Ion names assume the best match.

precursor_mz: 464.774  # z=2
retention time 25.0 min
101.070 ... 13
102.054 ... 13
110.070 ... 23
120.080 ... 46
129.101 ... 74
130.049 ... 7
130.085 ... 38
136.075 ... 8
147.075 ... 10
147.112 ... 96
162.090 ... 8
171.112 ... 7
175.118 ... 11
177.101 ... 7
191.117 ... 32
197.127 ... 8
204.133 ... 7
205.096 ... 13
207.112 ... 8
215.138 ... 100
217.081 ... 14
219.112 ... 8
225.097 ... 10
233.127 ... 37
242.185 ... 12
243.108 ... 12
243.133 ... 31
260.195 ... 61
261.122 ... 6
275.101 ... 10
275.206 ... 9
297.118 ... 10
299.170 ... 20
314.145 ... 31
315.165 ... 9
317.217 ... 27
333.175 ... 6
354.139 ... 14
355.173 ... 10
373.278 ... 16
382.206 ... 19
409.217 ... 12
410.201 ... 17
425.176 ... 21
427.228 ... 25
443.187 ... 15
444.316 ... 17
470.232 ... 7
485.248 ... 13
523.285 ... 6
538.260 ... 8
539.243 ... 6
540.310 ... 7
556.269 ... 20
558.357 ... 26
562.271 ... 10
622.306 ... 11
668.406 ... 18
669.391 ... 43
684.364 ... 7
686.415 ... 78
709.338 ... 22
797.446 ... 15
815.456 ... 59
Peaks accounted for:
immonium Q: 101.070
immonium E: 102.054
y1-H2O+: 129.101
y1-NH3+: 130.085
y1+: 147.112
a2+: 215.138
y2-H2O+: 242.185
internal-QN: 243.108
b2+: 243.133
y2+: 260.195
internal-NAI: 299.170
internal-QNA: 314.145
y3+: 373.278
internal-QNAI: 427.228
internal-EQNA: 443.187
y4+: 444.316
b5-H2O+: 538.260
b5-NH3+: 539.243
b5+: 556.269
y5+: 558.357
y6-NH3+: 669.391
y6+: 686.415
y7-H2O+: 797.446
y7+: 815.456
Plausible peptides:
* LEQNAIIK, probability 0.99
Molecular formula: C41H73N11O13; Bond coverage: 7 of 7; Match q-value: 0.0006; Protein: Response regulator receiver protein (Fjoh_3787, A5FDC7); Organism: Flavobacterium johnsoniae

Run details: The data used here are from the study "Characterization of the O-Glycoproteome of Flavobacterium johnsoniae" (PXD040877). Source species: Flavobacterium johnsoniae UW101. Experimental condition: strain: UW101; material: soluble fraction; extract: SDS-PAGE gel bands, trypsin digest. The peptides come from proteins digested with trypsin. The peptides were measured on Orbitrap Fusion Lumos.